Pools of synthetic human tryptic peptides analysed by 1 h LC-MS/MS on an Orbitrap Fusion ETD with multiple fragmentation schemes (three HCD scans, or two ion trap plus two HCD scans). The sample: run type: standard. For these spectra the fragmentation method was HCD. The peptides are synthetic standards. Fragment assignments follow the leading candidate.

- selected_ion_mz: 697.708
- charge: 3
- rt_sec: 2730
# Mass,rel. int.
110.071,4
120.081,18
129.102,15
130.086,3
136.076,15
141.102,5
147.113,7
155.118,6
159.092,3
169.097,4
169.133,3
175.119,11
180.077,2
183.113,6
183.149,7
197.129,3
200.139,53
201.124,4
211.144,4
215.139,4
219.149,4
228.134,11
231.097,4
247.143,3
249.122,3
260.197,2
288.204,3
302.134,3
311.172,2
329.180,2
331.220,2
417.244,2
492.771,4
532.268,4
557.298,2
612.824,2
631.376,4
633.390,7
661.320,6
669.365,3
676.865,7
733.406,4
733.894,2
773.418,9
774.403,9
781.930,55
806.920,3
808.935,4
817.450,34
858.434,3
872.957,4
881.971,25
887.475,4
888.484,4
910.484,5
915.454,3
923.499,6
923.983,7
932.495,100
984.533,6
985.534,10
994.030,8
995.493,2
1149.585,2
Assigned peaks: y1 = 175.119, y2 = 331.220, y11(2+) = 676.865, y12(2+) = 733.406, y13(2+) = 781.930, y14(2+) = 817.450, y15(2+) = 881.971, y16(2+) = 932.495, b2 = 228.134, b3 = 329.180, y13-NH3(2+) = 773.418, y14-NH3(2+) = 808.935, y16-NH3(2+) = 923.983, b3-H2O = 311.172, a2 = 200.139, internal-AP-CO = 141.102, internal-AP = 169.097, internal-PL-CO = 183.149, internal-IT-H2O = 197.129, internal-PL = 211.144, internal-IT = 215.139, internal-TE = 231.097, internal-TEA = 302.134, Imm-H = 110.071, Imm-W = 159.092
Best candidate: NITEAPLGAVLHQWTERR (prob. 99%)
PTMs: none; Calculated mass: 2090.1021 Da; Share of listed intensity explained: 65%; Residues whose order the peaks leave open: N1-I2, G8-E16